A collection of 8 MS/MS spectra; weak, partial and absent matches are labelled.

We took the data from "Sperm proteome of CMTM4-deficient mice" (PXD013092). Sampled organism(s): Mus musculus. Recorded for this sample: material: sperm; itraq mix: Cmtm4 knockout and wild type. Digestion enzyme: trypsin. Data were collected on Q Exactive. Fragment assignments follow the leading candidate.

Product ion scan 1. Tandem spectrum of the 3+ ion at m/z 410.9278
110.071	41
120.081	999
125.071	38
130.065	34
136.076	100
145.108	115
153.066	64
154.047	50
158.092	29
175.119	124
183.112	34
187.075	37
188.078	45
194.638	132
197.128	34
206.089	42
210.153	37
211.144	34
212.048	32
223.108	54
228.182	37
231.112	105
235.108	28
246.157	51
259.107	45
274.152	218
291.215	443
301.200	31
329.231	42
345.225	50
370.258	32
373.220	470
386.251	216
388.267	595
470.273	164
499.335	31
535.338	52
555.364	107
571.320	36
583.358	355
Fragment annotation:
m/z 291.215: y1 +K[iTRAQ4plex]
m/z 388.267: y2 +P
m/z 194.638: y2++
m/z 535.338: y3 +F
m/z 274.152: b1 +[iTRAQ4plex]-E
m/z 373.220: b2 +V
m/z 470.273: b3 +P
m/z 583.358: b4 +L
m/z 370.258: y2-H2O
m/z 246.157: a1
m/z 345.225: a2
m/z 555.364: a4
m/z 197.128: internal-VP
m/z 211.144: internal-PL
m/z 120.081: immonium F
m/z 145.108: cleaved tag
Sequences that fit:
1) [iTRAQ4plex]-EVPLIFPK[iTRAQ4plex] (firm)
Mods: an iTRAQ 4-plex tag on the N-terminus and an iTRAQ 4-plex tag on K8
Calculated monoisotopic mass: 1229.7627 Da
Bonds covered: 7 of 7
Order not fixed by the main ion series: none

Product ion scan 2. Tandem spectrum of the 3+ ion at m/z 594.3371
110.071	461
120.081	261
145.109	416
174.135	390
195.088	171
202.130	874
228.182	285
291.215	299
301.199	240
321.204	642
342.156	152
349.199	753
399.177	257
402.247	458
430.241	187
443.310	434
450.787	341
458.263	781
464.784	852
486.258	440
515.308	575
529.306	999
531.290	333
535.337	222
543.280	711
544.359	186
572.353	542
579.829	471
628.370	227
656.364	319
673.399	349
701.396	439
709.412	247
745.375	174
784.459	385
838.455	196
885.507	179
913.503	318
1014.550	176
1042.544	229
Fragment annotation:
m/z 291.215: y1 +K[iTRAQ4plex]
m/z 535.337: y3 +PF
m/z 745.375: b6
m/z 120.081: immonium F
m/z 145.109: cleaved tag
Sequences that fit:
1) [iTRAQ4plex]-SVGWGNIFQLPFK[iTRAQ4plex] (fair)

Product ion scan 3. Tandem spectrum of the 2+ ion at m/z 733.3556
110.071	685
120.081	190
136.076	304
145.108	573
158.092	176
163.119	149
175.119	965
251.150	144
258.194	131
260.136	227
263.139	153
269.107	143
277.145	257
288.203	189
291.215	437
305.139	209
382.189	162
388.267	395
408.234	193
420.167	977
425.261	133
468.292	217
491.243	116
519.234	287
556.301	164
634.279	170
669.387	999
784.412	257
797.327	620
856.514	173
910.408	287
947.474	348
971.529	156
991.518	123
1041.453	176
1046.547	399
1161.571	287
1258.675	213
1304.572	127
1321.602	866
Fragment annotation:
m/z 175.119: y1 +R
m/z 288.203: y2 +L
m/z 425.261: y3 +H
m/z 556.301: y4 +M
m/z 669.387: y5 +I
m/z 784.412: y6 +D
m/z 947.474: y7 +Y
m/z 1046.547: y8 +V
m/z 1161.571: y9 +D
m/z 305.139: b1 +[iTRAQ4plex]-C[Carbamidomethyl]
m/z 420.167: b2 +D
m/z 519.234: b3 +V
m/z 797.327: b5 +YD
m/z 910.408: b6 +I
m/z 1041.453: b7 +M
m/z 158.092: y1-NH3
m/z 408.234: y3-NH3
m/z 277.145: a1
m/z 491.243: a3
m/z 251.150: internal-HL
m/z 263.139: internal-VY
m/z 269.107: internal-MH
m/z 382.189: internal-IMH
m/z 110.071: immonium H
m/z 136.076: immonium Y
m/z 145.108: cleaved tag
Sequences that fit:
1) [iTRAQ4plex]-C[Carbamidomethyl]DVYDIMHLR (firm)
Mods: an iTRAQ 4-plex tag on the N-terminus and carbamidomethylation on C1
Calculated monoisotopic mass: 1464.6975 Da
Bonds covered: 9 of 9
Order not fixed by the main ion series: none

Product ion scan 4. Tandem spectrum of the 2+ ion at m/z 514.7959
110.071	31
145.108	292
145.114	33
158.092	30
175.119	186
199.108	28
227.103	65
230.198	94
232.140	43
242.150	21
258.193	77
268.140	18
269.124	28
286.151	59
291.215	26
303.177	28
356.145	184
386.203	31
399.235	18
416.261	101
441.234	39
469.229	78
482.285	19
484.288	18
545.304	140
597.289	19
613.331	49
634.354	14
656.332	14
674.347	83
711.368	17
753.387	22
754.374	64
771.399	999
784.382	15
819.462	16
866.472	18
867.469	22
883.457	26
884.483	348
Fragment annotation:
m/z 175.119: y1 +R
m/z 303.177: y2 +Q
m/z 416.261: y3 +I
m/z 545.304: y4 +E
m/z 674.347: y5 +E
m/z 771.399: y6 +P
m/z 386.203: y6++
m/z 258.193: b1 +[iTRAQ4plex]-L
m/z 484.288: b3 +PE
m/z 613.331: b4 +E
m/z 158.092: y1-NH3
m/z 286.151: y2-NH3
m/z 399.235: y3-NH3
m/z 656.332: y5-H2O
m/z 753.387: y6-H2O
m/z 754.374: y6-NH3
m/z 230.198: a1
m/z 199.108: internal-PE-CO
m/z 227.103: internal-PE
m/z 242.150: internal-IQ
m/z 356.145: internal-PEE
m/z 469.229: internal-PEEI
m/z 597.289: internal-PEEIQ
m/z 145.108: cleaved tag
Sequences that fit:
1) [iTRAQ4plex]-LPEEIQR (firm)
Mods: an iTRAQ 4-plex tag on the N-terminus
Calculated monoisotopic mass: 1027.5784 Da
Bonds covered: 6 of 6
Order not fixed by the main ion series: none

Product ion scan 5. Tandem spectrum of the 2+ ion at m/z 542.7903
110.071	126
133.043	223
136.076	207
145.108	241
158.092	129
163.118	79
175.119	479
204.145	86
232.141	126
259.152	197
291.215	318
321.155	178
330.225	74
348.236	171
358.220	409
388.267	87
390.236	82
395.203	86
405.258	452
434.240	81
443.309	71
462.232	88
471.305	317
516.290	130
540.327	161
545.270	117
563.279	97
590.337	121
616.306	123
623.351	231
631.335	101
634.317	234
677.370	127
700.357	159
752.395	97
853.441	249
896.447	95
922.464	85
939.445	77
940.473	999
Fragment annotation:
m/z 175.119: y1 +R
m/z 623.351: y5
m/z 752.395: y6 +E
m/z 853.441: y7 +T
m/z 232.141: b1 +[iTRAQ4plex]-S
m/z 462.232: b3 +TE
m/z 563.279: b4 +T
m/z 634.317: b5 +A
m/z 158.092: y1-NH3
m/z 321.155: y2-NH3
m/z 545.270: b4-H2O
m/z 616.306: b5-H2O
m/z 204.145: a1
m/z 434.240: a3
m/z 136.076: immonium Y
m/z 145.108: cleaved tag
Sequences that fit:
1) [iTRAQ4plex]-STETALYR (firm)
Mods: an iTRAQ 4-plex tag on the N-terminus
Calculated monoisotopic mass: 1083.5682 Da
Bonds covered: 6 of 7
Order not fixed by the main ion series: L6-Y7

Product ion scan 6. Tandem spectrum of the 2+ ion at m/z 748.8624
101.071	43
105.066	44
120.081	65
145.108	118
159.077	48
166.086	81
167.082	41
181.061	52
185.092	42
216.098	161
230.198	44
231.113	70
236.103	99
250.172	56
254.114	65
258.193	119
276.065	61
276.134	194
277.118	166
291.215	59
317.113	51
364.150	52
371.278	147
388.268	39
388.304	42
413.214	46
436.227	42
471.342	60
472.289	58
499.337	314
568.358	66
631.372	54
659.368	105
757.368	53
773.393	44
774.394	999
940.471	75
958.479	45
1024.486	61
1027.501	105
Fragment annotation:
m/z 166.086: y1 +F
m/z 258.193: b1 +[iTRAQ4plex]-L
m/z 371.278: b2 +L
m/z 499.337: b3 +Q
m/z 659.368: b4 +C[Carbamidomethyl]
m/z 774.394: b5 +D
m/z 958.479: b7 +PS
m/z 276.134: y2-H2O
m/z 277.118: y2-NH3
m/z 364.150: y3-NH3
m/z 757.368: b5-NH3
m/z 940.471: b7-H2O
m/z 1027.501: b8-H2O
m/z 230.198: a1
m/z 471.342: a3
m/z 631.372: a4
m/z 159.077: internal-SA
m/z 167.082: internal-PS-H2O
m/z 185.092: internal-PS
m/z 216.098: internal-SQ
m/z 276.065: internal-C[Carbamidomethyl]D
m/z 101.071: immonium Q
m/z 120.081: immonium F
m/z 145.108: cleaved tag
Sequences that fit:
1) [iTRAQ4plex]-LLQC[Carbamidomethyl]DPSSASQF (firm)
Mods: an iTRAQ 4-plex tag on the N-terminus and carbamidomethylation on C4
Calculated monoisotopic mass: 1495.7099 Da
Bonds covered: 7 of 11
Order not fixed by the main ion series: P6-S7, S8-Q11

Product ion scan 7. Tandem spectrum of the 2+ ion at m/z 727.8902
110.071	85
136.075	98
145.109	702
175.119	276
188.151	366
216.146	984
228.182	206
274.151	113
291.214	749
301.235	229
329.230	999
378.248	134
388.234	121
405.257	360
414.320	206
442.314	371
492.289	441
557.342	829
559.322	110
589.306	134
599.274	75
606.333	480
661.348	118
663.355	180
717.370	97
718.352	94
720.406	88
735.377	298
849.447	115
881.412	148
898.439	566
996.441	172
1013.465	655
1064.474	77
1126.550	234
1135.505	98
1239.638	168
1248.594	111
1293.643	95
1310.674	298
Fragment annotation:
m/z 291.214: y1 +K[iTRAQ4plex]
m/z 405.257: y2 +N
m/z 492.289: y3 +S
m/z 606.333: y4 +N
m/z 735.377: y5 +E
m/z 898.439: y6 +Y
m/z 1013.465: y7 +D
m/z 1126.550: y8 +I
m/z 1239.638: y9 +L
m/z 216.146: b1 +[iTRAQ4plex]-A
m/z 329.230: b2 +L
m/z 442.314: b3 +I
m/z 557.342: b4 +D
m/z 720.406: b5 +Y
m/z 849.447: b6 +E
m/z 388.234: y2-NH3
m/z 589.306: y4-NH3
m/z 717.370: y5-H2O
m/z 718.352: y5-NH3
m/z 881.412: y6-NH3
m/z 996.441: y7-NH3
m/z 188.151: a1
m/z 301.235: a2
m/z 414.320: a3
m/z 136.075: immonium Y
m/z 145.109: cleaved tag
Sequences that fit:
1) [iTRAQ4plex]-ALIDYENSNK[iTRAQ4plex] (firm)
Mods: an iTRAQ 4-plex tag on the N-terminus and an iTRAQ 4-plex tag on K10
Calculated monoisotopic mass: 1453.7656 Da
Bonds covered: 9 of 9
Order not fixed by the main ion series: none

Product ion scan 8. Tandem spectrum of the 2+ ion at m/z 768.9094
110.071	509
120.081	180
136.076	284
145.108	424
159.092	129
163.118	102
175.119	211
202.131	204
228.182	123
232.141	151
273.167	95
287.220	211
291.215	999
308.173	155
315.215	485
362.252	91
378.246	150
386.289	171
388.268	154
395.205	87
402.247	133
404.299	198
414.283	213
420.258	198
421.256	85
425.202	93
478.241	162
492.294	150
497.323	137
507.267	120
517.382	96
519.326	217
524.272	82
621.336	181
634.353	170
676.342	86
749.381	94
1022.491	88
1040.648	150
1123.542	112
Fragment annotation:
m/z 291.215: y1 +K[iTRAQ4plex]
m/z 420.258: y2 +E
m/z 519.326: y3 +V
m/z 634.353: y4 +D
m/z 749.381: y5 +D
m/z 1022.491: y7 +SW
m/z 1123.542: y8 +T
m/z 202.131: b1 +[iTRAQ4plex]-G
m/z 315.215: b2 +L
m/z 414.283: b3 +V
m/z 402.247: y2-H2O
m/z 497.323: b4-H2O
m/z 287.220: a2
m/z 386.289: a3
m/z 159.092: immonium W
m/z 145.108: cleaved tag
Sequences that fit:
1) [iTRAQ4plex]-GLVTSWDDVEK[iTRAQ4plex] (firm)
Mods: an iTRAQ 4-plex tag on the N-terminus and an iTRAQ 4-plex tag on K11
Calculated monoisotopic mass: 1535.8075 Da
Bonds covered: 9 of 10
Order not fixed by the main ion series: S5-W6